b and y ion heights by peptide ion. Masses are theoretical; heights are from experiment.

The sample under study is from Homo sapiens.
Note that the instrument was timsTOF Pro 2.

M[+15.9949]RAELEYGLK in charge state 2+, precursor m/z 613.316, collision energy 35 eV
480.28 537 y4
504.22 421 b4
609.32 326 y5
617.31 292 b5
746.35 517 b6
922.49 510 y8
966.43 659 b8
1079.52 999 b9

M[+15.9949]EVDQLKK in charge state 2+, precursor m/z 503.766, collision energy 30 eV
275.21 85 y2
277.09 372 b2
376.15 999 b3
388.29 464 y3
491.18 327 b4
516.35 620 y4
619.24 627 b5
631.38 744 y5
730.45 842 y6
732.32 908 b6
859.49 953 y7
860.42 320 b7

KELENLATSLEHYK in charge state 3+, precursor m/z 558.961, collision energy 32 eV
310.18 344 y2
345.18 615 y5^2
371.23 357 b3
439.22 999 y7^2
447.24 542 y3
450.25 542 b8^2
500.27 569 b4
576.28 728 y4
588.31 609 y10^2
614.31 509 b5
614.82 278 b11^2
683.35 410 b12^2
689.36 463 y5
727.40 648 b6
776.39 569 y6
798.44 437 b7
877.44 291 y7
948.48 397 y8
986.52 278 b9
1061.56 529 y9

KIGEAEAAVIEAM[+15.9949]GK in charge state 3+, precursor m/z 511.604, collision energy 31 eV
314.67 999 b6^2
351.17 546 y3
422.21 392 y4
551.25 361 y5
628.33 476 b6
664.33 799 y6
665.34 238 b13^2
699.37 676 b7
763.40 446 y7
770.40 976 b8
834.44 592 y8
869.47 515 b9
982.56 430 b10
1182.64 154 b12

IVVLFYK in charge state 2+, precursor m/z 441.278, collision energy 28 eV
213.16 184 b2
310.18 213 y2
312.23 116 b3
457.24 643 y3
570.33 631 y4
572.38 187 b5
669.40 999 y5
768.47 406 y6

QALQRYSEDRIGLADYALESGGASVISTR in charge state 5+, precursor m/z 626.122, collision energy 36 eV
299.18 816 b5^2
476.28 394 y4
588.81 999 y12^2
624.31 715 b10^2
662.38 495 y6
733.42 697 y7
790.44 532 y8
976.48 477 b8
1197.59 174 b22^2